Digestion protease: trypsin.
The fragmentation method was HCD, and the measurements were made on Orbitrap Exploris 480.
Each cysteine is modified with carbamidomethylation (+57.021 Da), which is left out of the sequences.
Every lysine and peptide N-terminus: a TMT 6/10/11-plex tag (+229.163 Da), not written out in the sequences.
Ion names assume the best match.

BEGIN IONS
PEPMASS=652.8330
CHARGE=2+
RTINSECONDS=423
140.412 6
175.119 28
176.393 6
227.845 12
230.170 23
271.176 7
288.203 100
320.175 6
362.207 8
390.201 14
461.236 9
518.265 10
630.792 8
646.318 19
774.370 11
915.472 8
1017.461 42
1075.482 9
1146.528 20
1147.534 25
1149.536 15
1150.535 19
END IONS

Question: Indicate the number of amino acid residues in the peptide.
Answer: The peptide is 9 residues long.

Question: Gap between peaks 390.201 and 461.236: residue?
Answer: The spacing comes out at 71.035. That corresponds to alanine (A), residue mass 71.037.

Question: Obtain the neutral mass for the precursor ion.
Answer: With 1.00728 as the proton mass, (m/z − 1.00728) × 2 = 1303.651 Da.

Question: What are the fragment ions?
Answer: 175.119 [y1 +R], 288.203 [y2 +I], 915.472 [y8], 390.201 [b1 +C], 461.236 [b2 +A], 646.318 [b4 +GQ], 774.370 [b5 +Q], 1017.461 [b7 +QD], 271.176 [y2-NH3], 362.207 [a1], 230.170 [tag ion]

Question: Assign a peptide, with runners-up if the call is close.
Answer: CAGQQQDIR
Confidence in the match: secure
Runners-up: none in contention

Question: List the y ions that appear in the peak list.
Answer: y1, y2 and y8.

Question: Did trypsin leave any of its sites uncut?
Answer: Count: 0.

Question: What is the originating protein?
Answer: Properdin (CFP, P27918), residues 360 to 368.

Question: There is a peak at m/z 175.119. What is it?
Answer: m/z 175.119, ion y1, the last residue (R), charge 1+.